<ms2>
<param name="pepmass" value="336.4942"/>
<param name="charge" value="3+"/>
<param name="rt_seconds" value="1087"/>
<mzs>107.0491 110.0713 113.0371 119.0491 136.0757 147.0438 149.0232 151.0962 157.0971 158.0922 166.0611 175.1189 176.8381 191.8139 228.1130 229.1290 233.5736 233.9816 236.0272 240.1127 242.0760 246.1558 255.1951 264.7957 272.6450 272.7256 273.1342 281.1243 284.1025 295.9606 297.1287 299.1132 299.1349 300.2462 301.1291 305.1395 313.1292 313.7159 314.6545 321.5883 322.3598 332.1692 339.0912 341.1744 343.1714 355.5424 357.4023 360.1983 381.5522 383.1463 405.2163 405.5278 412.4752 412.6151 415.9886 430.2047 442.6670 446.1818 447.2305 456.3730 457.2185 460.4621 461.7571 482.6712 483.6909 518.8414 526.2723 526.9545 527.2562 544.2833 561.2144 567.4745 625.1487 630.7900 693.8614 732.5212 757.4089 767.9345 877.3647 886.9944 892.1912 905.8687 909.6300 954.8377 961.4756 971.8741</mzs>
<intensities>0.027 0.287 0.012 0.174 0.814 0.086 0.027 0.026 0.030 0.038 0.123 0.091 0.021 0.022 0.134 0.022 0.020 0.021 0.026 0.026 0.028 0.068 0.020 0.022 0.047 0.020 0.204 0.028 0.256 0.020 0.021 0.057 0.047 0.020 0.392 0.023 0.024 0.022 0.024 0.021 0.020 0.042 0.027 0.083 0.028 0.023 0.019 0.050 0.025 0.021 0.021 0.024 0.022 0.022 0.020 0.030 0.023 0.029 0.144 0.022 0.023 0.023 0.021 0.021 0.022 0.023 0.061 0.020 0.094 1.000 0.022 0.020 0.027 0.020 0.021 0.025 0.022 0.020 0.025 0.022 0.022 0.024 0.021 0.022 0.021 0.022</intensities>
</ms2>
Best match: YYHPSNAR
Chance of being right: 99%
Modified residues: none; Chemical formula: C45H62N14O13; Precursor error: -1.3 ppm; Matched intensity: 63%; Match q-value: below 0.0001
Peaks accounted for: 175.1189 is y1+, 246.1558 is y2+, 360.1983 is y3+, 447.2305 is y4+, 544.2833 is y5+, 272.6450 is y5++, 341.1744 is y6++, 281.1243 is b4++, 158.0922 is y1-NH3+, 229.1290 is y2-NH3+, 343.1714 is y3-NH3+, 430.2047 is y4-NH3+, 526.2723 is y5-H2O+, 527.2562 is y5-NH3+, 332.1692 is y6-H2O++, 446.1818 is b3-H2O+, 299.1349 is a2+, 273.1342 is int YH-CO, 301.1291 is int YH, 110.0713 is immonium H, 136.0757 is immonium Y

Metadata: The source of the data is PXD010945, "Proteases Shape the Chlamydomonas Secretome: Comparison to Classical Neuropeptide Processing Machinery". Sample organism: Chlamydomonas reinhardtii. Digestion protease: trypsin. The peptides were measured on Orbitrap Fusion.